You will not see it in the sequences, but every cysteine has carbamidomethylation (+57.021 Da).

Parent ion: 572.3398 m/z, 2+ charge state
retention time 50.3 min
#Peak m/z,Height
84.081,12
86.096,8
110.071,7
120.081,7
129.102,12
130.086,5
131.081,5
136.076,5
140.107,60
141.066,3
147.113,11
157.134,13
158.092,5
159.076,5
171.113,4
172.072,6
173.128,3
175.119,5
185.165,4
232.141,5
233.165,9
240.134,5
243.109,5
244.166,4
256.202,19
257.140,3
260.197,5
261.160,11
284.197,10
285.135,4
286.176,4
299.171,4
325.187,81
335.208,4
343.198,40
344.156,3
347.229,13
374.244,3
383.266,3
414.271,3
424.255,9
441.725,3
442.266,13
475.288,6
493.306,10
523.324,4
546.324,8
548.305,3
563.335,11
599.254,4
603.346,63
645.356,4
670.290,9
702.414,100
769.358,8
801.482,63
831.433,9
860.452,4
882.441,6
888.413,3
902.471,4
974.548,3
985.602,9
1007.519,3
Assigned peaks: 702.414 -> y7, 325.187 -> b3-H2O, 801.482 -> y8, 603.346 -> y6, 343.198 -> b3, 256.202 -> K(prop)V-CO internal, 442.266 -> b4, 347.229 -> y3, 84.081 -> immonium K-NH3, 129.102 -> y1-H2O, 563.335 -> prec-H2O++, 147.113 -> y1, 493.306 -> y9++, 284.197 -> K(prop)V internal, 985.602 -> y9, 424.255 -> b4-H2O, 546.324 -> y5, 86.096 -> immonium L/I, 475.288 -> y4, 260.197 -> y2, 131.081 -> a2, 159.076 -> b2, 130.086 -> y1-NH3, 286.176 -> TK(prop) internal, 523.324 -> b5-H2O, 414.271 -> a4, 141.066 -> b2-H2O, 344.156 -> GAQS internal, 383.266 -> K(prop)VV internal
Putative peptide: GTK(prop)VVGAQSLK
ID confidence: 90%
Other candidates: n/a
Chemical formula: C50H90N14O16 | Precursor error: -0.8 ppm | Backbone bonds with an ion: 9 of 10 | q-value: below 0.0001 | Source protein: 6-phosphogluconate dehydrogenase, decarboxylating (PGD, P52209) | Location: 49-59 | Species: Homo sapiens | Precursor neutral mass: 1142.665 Da | Order not fixed by the main ion series: G1-T2

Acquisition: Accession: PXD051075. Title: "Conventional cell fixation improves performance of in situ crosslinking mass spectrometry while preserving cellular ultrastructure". Organisms in this study: Escherichia coli and Homo sapiens. Sample details: strain: A549; material: cells; treatment: no fixation; dose: 1 mM labeling reagent; time: 30 min labeling; medium: Ham's F-12K with 10% FBS. Digestion: trypsin. Instrument: Orbitrap Eclipse (fragmentation by HCD).